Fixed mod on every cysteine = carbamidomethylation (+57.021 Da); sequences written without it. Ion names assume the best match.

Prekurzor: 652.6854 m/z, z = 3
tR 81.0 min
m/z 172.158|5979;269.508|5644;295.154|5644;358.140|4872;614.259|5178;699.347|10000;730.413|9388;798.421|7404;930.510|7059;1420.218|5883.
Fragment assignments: 730.413 y6, 930.510 y8, 699.347 b6, 798.421 b7
Best hit: RGEK[+42.0106]GEVVETVEDVIVR
Estimated confidence: probable
Next best: [+42.0106]-RGEKGEVVETVEDVIVR, outside chance
Error: +1.0 ppm | Intensity explained: 50% | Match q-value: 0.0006 | Source protein: Bromodomain-containing protein 8 (BRD8, Q9H0E9) | Location: 82-98 | Order taken from the database: R1-E6, V8-E9, T10-V11, E12-R17

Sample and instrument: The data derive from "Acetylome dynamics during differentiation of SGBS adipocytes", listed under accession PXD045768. The sample derives from Homo sapiens. Experimental condition: strain: SGBS; material: differentiating adipocytes (cells); treatment: adipogenic differentiation; extract: acetyl-lysine immunoaffinity enriched peptides. enzyme=trypsin. MS used: Q Exactive HF.